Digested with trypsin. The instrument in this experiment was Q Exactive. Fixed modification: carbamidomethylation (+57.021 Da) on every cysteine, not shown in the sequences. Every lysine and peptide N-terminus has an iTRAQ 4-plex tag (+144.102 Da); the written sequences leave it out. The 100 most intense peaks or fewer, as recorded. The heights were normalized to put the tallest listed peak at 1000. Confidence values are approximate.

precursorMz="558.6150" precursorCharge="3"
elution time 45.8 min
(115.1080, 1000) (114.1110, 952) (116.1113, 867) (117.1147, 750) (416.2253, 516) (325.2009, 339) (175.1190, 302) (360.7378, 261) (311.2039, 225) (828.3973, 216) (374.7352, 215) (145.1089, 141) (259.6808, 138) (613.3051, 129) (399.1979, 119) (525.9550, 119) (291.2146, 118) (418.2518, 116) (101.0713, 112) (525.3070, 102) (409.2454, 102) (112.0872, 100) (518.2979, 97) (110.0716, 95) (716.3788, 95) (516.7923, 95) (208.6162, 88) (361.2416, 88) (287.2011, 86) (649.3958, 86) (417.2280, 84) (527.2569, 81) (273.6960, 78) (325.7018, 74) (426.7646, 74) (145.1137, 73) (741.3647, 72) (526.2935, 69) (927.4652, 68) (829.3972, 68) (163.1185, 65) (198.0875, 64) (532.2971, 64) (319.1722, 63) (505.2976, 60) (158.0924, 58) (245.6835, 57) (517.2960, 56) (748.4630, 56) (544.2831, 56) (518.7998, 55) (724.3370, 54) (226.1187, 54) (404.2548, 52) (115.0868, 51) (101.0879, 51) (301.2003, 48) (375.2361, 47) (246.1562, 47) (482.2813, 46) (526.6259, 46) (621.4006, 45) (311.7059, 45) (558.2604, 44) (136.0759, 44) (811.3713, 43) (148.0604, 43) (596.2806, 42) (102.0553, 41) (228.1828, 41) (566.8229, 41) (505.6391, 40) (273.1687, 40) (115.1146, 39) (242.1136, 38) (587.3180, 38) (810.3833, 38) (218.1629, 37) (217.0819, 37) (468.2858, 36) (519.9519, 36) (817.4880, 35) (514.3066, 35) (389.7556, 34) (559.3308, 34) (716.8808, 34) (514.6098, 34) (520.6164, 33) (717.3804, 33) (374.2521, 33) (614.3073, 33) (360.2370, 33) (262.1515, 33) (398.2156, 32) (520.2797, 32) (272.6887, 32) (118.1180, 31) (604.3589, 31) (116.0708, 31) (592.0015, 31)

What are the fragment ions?
175.1190 = y1 | 262.1515 = y2 | 319.1722 = y3 | 416.2253 = y4 | 208.6162 = y4++ | 544.2831 = y5 | 246.1562 = b1 | 259.6808 = b2++ | 649.3958 = b3 | 325.2009 = b3++ | 748.4630 = b4 | 374.7352 = b4++ | 418.2518 = b5++ | 482.2813 = b6++ | 158.0924 = y1-NH3 | 398.2156 = y4-H2O | 399.1979 = y4-NH3 | 527.2569 = y5-NH3 | 613.3051 = y6-H3PO4 | 741.3647 = y7-H3PO4 | 828.3973 = y8-H3PO4 | 927.4652 = y9-H3PO4 | 817.4880 = b5-H2O | 409.2454 = b5-H2O++ | 516.7923 = b7-H3PO4++ | 218.1629 = a1 | 621.4006 = a3 | 525.9550 = precursor-H3PO4+++ | 226.1187 = int(QP) | 242.1136 = int(PGS) | 101.0713 = imm. Q | 112.0872 = imm. R-NH3 | 145.1089 = cleaved tag | 114.1110 = tag reporter | 115.1080 = tag reporter | 115.1146 = tag reporter | 116.1113 = tag reporter | 117.1147 = tag reporter | 118.1180 = tag reporter M+1 | 325.7018 = b3++ M+1 | 375.2361 = b4++ M+1 | 417.2280 = y4 M+1 | 517.2960 = b7-H3PO4++ M+1 | 526.2935 = precursor-H3PO4+++ M+1 | 526.6259 = precursor-H3PO4+++ M+2 | 614.3073 = y6-H3PO4 M+1 | 829.3972 = y8-H3PO4 M+1

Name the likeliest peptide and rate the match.
TKMVSQS[Phospho]QPGSR
Estimated confidence: 0.99